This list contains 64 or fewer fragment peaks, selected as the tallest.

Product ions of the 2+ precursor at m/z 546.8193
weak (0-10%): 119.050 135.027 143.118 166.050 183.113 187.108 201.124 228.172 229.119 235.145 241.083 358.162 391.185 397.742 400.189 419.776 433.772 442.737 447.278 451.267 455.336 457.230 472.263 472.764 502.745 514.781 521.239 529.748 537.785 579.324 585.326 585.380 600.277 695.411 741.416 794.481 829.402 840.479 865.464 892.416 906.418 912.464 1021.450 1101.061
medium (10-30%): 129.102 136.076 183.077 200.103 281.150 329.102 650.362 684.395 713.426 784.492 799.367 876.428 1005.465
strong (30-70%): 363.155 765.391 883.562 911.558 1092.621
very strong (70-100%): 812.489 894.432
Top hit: VKKVEEVVY
Assignment confidence: fairly high
Modified residues: none
Formula: C51H85N11O15
Precursor mass error: +1.3 ppm
Matched intensity: 36%
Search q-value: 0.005
From protein: Translin (TSN, Q15631)
Residues: 202-210
Stretches of unproven order: V1-K2, K3-V4
Matched peaks: [(281.150, "y2"), (865.464, "y7"), (228.172, "b2"), (455.336, "b4"), (713.426, "b6"), (812.489, "b7"), (911.558, "b8"), (695.411, "b6-H2O"), (794.481, "b7-H2O"), (397.742, "b7-H2O++"), (447.278, "b8-H2O++"), (784.492, "a7"), (883.562, "a8"), (358.162, "internal VEE"), (457.230, "internal VEEV"), (136.076, "immonium Y")]
Likely interfering peptide: AQEDAQRLY, 2+, precursor 547.27. Ions: b2 200.103, y3 451.267, y4 579.324, y5 650.362, y6 765.391, b7 799.367, y7 894.432

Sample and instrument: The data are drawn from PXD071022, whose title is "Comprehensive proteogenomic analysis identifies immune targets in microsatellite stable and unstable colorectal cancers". The sample originates from Homo sapiens. Sample details: material: primary tumor tissue (colon); clinical group: colorectal adenocarcinoma; extract: HLA class I peptides (W6/32 immunoprecipitation). Which protease was used? None; the peptides were measured undigested. Tandem mass spectra were obtained on Orbitrap Ascend.